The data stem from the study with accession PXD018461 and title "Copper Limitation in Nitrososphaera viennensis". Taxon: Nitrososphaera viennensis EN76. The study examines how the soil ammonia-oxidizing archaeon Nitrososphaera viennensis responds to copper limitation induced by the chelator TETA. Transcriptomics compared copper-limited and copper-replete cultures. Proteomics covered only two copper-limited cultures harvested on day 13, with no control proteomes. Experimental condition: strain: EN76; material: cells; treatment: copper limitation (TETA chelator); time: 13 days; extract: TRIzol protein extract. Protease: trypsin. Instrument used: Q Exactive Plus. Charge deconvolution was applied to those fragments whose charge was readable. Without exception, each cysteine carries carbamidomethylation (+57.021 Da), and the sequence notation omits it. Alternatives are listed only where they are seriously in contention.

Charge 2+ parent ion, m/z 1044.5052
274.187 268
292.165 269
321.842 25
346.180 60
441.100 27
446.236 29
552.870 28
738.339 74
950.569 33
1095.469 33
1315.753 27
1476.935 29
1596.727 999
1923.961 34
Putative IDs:
* ISYKPQYLNQDYEGDVR	probable, 90%
Modifications: none
Theoretical neutral mass: 2086.9960 Da
Error: -0.1 ppm
Cleavages seen: 5 of 16
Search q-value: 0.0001
Source protein: ABC transporter-related RNase L inhibitor (NVIE_017610, A0A060HHF1)
Residues: 412-428
Annotated peaks:
274.187 268 y(2)
292.165 269 internal-YK
321.842 25 ?
346.180 60 b(3)-H2O
441.100 27 ?
446.236 29 y(4)
552.870 28 ?
738.339 74 y(6)
950.569 33 ?
1095.469 33 y(9)
1315.753 27 ?
1476.935 29 ?
1596.727 999 y(13)
1923.961 34 ?